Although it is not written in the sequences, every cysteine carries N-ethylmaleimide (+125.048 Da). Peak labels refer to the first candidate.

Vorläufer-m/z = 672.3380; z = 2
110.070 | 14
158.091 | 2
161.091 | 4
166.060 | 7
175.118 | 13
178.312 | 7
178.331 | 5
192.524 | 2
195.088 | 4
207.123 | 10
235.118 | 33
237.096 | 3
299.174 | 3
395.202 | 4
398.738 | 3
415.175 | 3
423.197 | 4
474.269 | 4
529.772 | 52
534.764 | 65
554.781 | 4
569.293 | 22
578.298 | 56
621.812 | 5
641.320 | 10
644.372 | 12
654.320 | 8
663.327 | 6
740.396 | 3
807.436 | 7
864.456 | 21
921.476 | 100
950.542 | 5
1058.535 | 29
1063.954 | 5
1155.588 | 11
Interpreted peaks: 175.12 [y1]; 474.27 [y4]; 644.37 [y6]; 807.44 [y7]; 864.46 [y8]; 921.48 [y9]; 1058.54 [y10]; 529.77 [y10++]; 1155.59 [y11]; 578.30 [y11++]; 621.81 [y12++]; 423.20 [b4]; 158.09 [y1-NH3]; 569.29 [y11-H2O++]; 161.09 [a2]; 395.20 [a4]; 663.33 [precursor-H2O++]; 195.09 [internal HG]; 207.12 [internal PH-CO]; 235.12 [internal PH]; 415.18 [internal HGGY]; 110.07 [immonium H]
Match: TSPHGGYGLGLER
Probability: 99%
Mods: none | Formula: C58H90N18O19 | Calculated monoisotopic mass: 1342.6630 Da | Precursor mass error: -1.1 ppm | Bond coverage: 9 of 12 | Order not fixed by the main ion series: G8-L9, G10-E12

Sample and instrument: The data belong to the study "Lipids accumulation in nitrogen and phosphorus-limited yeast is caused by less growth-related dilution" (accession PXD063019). The study covers Yarrowia lipolytica and Rhodotorula toruloides. Protease for the digest: trypsin. The experiment used HCD for fragmentation.